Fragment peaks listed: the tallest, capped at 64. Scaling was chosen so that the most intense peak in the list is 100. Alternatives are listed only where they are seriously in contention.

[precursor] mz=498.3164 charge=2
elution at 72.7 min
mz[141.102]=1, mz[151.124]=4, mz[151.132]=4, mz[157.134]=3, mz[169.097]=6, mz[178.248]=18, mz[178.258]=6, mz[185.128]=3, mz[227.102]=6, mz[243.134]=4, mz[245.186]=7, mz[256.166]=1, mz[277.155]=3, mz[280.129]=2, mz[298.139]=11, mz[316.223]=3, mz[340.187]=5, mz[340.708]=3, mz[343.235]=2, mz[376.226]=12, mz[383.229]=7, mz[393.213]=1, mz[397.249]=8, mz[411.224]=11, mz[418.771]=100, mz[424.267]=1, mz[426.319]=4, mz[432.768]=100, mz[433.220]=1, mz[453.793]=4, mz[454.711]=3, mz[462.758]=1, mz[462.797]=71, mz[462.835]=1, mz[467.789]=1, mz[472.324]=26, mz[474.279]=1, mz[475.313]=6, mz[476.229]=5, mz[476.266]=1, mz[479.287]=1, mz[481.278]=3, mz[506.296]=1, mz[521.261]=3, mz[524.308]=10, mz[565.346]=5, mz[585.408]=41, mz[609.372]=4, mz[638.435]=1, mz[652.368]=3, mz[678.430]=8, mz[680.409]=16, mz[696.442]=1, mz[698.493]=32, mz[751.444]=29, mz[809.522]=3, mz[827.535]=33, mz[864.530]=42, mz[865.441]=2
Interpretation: APELLRALL (confidence 0.99)
Modifications: none
Calculated monoisotopic mass: 994.6175 Da
Precursor mass error: +0.7 ppm
Intensity explained: 71%
Backbone bonds with an ion: 8 of 8
From protein: Nuclear factor NF-kappa-B p100 subunit (NFKB2, Q00653)
Protein positions: 574-582
Organism: Homo sapiens
Order taken from the database: none
Ions assigned: 432.768 is b8²⁺, 462.797 is y8²⁺, 864.530 is b8, 585.408 is y5, 827.535 is y7, 698.493 is y6, 751.444 is b7, 472.324 is y4, 680.409 is b6, 376.226 is b7²⁺, 411.224 is b4, 298.139 is b3, 524.308 is b5, 245.186 is y2, 383.229 is a4, 169.097 is b2, 227.102 is int(PE), 340.187 is int(PEL), 609.372 is int(PELLR), 243.134 is int(EL), 453.793 is y8-H2O²⁺, 185.128 is int(AL), 157.134 is int(AL-CO), 316.223 is y3, 809.522 is y7-H2O, 340.708 is b6²⁺, 280.129 is b3-H2O, 141.102 is a2, 393.213 is b4-H2O, 506.296 is b5-H2O

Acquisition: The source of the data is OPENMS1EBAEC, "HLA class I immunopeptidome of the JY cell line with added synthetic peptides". Sample from Homo sapiens. The experiment did not involve protease digestion of the sample. Fragmentation type: CID.